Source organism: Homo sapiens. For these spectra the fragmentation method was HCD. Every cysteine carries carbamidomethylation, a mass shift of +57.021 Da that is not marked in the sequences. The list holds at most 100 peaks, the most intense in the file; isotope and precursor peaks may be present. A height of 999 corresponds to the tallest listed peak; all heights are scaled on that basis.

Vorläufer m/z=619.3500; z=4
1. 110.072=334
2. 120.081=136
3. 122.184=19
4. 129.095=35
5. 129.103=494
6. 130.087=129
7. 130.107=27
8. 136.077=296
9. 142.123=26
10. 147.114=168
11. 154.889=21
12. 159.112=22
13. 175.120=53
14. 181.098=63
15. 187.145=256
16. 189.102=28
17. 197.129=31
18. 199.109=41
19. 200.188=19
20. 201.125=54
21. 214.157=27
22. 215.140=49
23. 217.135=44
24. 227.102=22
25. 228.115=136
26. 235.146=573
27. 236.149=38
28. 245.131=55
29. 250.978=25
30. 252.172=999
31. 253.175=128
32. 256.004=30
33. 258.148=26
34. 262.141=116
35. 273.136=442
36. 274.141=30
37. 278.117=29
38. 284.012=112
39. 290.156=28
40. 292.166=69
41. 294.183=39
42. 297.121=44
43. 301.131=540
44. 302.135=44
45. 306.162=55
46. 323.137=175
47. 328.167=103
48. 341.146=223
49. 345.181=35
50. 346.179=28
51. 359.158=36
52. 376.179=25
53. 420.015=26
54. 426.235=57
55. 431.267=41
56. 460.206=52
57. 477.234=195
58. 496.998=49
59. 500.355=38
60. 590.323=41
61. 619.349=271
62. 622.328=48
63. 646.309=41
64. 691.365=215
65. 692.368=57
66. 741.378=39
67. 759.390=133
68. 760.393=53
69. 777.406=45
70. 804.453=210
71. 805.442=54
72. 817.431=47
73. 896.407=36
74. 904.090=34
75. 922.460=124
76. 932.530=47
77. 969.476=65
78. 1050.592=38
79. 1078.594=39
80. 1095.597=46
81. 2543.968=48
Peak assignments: 147.114 y1+ | 262.141 y2+ | 376.179 y3+ | 477.234 y4+ | 590.323 y5+ | 691.365 y6+ | 346.179 y6++ | 804.453 y7+ | 932.530 y8+ | 129.103 y1-H2O+ | 130.087 y1-NH3+ | 359.158 y3-NH3+ | 460.206 y4-NH3+ | 619.349 precursor++++ | 130.107 y1-H2O+ isotope | 692.368 y6+ isotope
Shortlist:
* ILNVTATDKSTGKVNKITITNDK (90%)
Modifications: none
Share of listed intensity explained: 24%
Protein match: Heat shock 70 kDa protein 1-like (HSPA1L, P34931)
Protein positions: 487-509
Observed mass: 2473.371 Da
Residues whose order the peaks leave open: I1-N15